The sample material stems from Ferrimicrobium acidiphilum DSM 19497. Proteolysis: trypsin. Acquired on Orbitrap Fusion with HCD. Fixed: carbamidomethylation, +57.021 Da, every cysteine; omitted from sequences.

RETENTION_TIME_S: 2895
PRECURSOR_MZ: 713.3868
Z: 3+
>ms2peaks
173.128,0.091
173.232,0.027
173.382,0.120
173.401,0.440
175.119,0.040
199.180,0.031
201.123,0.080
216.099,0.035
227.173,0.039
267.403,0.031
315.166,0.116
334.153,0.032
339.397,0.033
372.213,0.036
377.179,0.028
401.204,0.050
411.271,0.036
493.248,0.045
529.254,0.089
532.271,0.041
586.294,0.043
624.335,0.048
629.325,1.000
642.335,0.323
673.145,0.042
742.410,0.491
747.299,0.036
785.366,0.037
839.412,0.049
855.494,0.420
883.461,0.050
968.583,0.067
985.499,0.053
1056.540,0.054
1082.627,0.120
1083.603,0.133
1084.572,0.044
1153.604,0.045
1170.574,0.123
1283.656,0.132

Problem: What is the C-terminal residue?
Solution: It is arginine (R).

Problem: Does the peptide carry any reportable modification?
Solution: The answer is no.

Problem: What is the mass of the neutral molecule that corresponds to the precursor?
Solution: Neutral mass: 2137.139 Da; formula: (m/z − 1.00728) × 3.

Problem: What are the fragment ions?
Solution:
175.119,y_1 +R
532.271,y_4 +LED
629.325,y_5 +P
315.166,y_5++
742.410,y_6 +L
855.494,y_7 +L
968.583,y_8 +L
1082.627,y_9 +N
201.123,b_2 +SL
401.204,b_4 +AE
529.254,b_5 +Q
985.499,b_9
1056.540,b_10 +A
1170.574,b_11 +N
1283.656,b_12 +L
624.335,b_6-H2O
173.128,a_2
216.099,internal SQ

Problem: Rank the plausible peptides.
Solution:
#1 SLAEQLSQQANLLLPLEDR (99%)

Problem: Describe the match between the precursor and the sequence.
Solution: Calculated m/z 713.3866 implies an error of +0.3 ppm.

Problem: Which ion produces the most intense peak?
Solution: m/z 629.325 represents y_5, namely the last 5 residues (PLEDR), charge 1+.

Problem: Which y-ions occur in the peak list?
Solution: y1, y4, y5, y6, y7, y8 and y9.

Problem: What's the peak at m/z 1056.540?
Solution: Identity of m/z 1056.540: b_10 - the first 10 residues (SLAEQLSQQA), charge 1+.